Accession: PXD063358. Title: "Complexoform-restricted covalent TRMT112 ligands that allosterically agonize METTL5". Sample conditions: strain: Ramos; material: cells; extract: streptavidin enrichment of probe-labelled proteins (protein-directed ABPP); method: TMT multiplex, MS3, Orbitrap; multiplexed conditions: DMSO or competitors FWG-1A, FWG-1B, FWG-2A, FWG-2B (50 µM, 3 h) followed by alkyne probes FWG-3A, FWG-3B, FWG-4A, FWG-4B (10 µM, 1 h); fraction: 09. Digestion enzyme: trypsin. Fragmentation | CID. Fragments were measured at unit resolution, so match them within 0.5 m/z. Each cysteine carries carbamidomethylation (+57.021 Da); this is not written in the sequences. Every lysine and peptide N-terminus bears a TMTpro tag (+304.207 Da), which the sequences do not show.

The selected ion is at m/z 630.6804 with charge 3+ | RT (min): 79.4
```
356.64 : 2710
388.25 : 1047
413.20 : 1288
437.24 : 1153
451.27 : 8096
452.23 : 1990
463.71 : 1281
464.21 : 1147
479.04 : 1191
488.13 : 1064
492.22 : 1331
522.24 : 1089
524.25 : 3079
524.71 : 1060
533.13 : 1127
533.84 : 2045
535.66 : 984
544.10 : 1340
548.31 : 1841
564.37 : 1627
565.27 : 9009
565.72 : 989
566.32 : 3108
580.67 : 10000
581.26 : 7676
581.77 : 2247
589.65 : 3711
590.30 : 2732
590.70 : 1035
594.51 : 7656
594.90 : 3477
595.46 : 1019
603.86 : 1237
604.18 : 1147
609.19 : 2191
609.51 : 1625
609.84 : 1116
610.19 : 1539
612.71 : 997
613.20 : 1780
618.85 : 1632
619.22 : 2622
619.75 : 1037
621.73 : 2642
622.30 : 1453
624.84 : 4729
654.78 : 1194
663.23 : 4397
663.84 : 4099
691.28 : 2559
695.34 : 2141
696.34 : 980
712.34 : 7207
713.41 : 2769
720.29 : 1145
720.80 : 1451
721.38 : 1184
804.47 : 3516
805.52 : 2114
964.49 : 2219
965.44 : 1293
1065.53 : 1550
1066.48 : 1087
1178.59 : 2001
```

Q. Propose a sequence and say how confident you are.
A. DGTILCTLM[Oxidation]NK, probability 99%

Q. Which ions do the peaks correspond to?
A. 356.64 y3(2+) | 413.20 y4(2+) | 451.27 y1 | 452.23 y1 isotope | 463.71 y5(2+) | 524.25 b7-18(2+) | 548.31 y2-17 | 565.27 y2 | 589.65 b8(2+) | 624.84 prec-18(3+) | 663.23 b9(2+) | 691.28 b4 | 695.34 y3-17 | 696.34 y3-17 isotope | 712.34 y3 | 713.41 y3 isotope | 720.80 b10(2+) | 804.47 b5 | 805.52 b5 isotope | 964.49 b6 | 965.44 b6 isotope | 1065.53 b7 | 1066.48 b7 isotope | 1178.59 b8

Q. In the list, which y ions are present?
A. y1, y2, y3, y4 and y5.